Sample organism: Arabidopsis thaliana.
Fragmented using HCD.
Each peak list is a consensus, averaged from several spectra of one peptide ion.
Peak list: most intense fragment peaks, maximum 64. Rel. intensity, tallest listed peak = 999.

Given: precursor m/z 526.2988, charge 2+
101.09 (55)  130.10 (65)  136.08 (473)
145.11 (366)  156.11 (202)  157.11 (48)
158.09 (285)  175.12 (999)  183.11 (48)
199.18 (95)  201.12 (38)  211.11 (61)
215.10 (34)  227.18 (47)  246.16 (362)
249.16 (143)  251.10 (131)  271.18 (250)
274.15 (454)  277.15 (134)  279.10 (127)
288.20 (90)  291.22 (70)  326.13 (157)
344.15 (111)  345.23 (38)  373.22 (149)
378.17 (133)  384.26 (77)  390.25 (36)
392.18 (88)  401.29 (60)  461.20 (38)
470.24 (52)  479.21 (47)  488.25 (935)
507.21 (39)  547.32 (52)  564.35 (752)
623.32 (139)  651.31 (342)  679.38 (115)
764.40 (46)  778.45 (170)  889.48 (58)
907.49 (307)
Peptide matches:
1. [iTRAQ4plex]-EVDYLIR: 50%
2. [iTRAQ4plex]-EVDYLLR: 50%
The I/L forms fit the peaks equally well.
Assigned peaks (best match):
* 136.08 = immonium Y
* 145.11 = tag ion
* 157.11 = y1-H2O
* 158.09 = y1-NH3
* 175.12 = y1
* 199.18 = int LI-CO
* 215.10 = int VD
* 227.18 = int LI
* 246.16 = a1
* 249.16 = int YL-CO
* 251.10 = int DY-CO
* 271.18 = y2-NH3
* 274.15 = b1
* 277.15 = int YL
* 279.10 = int DY
* 288.20 = y2
* 345.23 = a2
* 373.22 = b2
* 378.17 = int VDY
* 384.26 = y3-NH3
* 392.18 = int DYL
* 401.29 = y3
* 470.24 = b3-H2O
* 488.25 = b3
* 547.32 = y4-NH3
* 564.35 = y4
* 623.32 = a4
* 651.31 = b4
* 679.38 = y5
* 764.40 = b5
* 778.45 = y6